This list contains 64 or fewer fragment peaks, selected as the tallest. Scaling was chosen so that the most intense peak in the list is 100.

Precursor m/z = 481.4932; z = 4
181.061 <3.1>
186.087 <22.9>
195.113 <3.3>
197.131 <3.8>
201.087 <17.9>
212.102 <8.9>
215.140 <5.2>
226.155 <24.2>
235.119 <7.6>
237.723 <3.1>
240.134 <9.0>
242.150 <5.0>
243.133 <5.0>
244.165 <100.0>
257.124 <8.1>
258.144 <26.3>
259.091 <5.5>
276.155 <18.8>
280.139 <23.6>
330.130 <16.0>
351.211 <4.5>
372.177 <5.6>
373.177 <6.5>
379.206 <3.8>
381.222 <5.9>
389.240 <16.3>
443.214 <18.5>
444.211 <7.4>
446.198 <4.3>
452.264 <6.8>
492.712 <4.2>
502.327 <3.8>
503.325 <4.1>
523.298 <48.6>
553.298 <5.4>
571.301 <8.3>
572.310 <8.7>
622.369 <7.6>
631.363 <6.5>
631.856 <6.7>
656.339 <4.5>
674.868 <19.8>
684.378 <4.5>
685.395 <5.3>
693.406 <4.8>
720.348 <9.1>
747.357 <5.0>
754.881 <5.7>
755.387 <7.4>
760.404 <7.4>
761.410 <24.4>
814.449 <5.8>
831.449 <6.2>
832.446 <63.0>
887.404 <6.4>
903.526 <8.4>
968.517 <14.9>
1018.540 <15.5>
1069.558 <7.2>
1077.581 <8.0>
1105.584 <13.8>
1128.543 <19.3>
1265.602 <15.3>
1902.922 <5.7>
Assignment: ASAGQC[+57.0215]SSDRPLAVAAHPK, 99%
Modified residues: carbamidomethylation on C6 | Calculated monoisotopic mass: 1921.9428 Da | Intensity explained: 38% | Organism: Leishmania mexicana | Precursor neutral mass: 1921.944 Da
Annotation:
| m/z | ion |
|---|---|
| 244.17 | y2+ |
| 523.30 | y5+ |
| 226.16 | y2-H2O+ |
| 280.14 | internal AAH |
| 674.87 | y13++ |
| 212.10 | b3-H2O+ |
| 903.53 | y9+ |
| 257.12 | internal AGQ |
| 622.37 | y6+ |
| 755.39 | y14++ isotope |
| 452.26 | y4+ |
| 631.36 | y12++ |
| 381.22 | y3+ |
| 754.88 | y14++ |
| 242.15 | internal AVA |
| 693.41 | y7+ |
| 446.20 | internal SSDR |
| 379.21 | internal VAAH |

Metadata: Organism(s): Leishmania mexicana MHOM/GT/2001/U1103. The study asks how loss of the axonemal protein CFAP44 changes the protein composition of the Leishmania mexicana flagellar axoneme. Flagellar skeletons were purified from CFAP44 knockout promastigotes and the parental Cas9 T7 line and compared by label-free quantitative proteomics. Sample details: strain: MHOM/GT/2001/U1103 Cas9 T7; material: flagellar skeletons (axonemes) of promastigotes; genotype: parental (Cas9 T7); extract: detergent- and salt-insoluble flagellar skeleton fraction. The digestion used trypsin. The peptide ions were fragmented by HCD; the mass spectrometer was Q Exactive.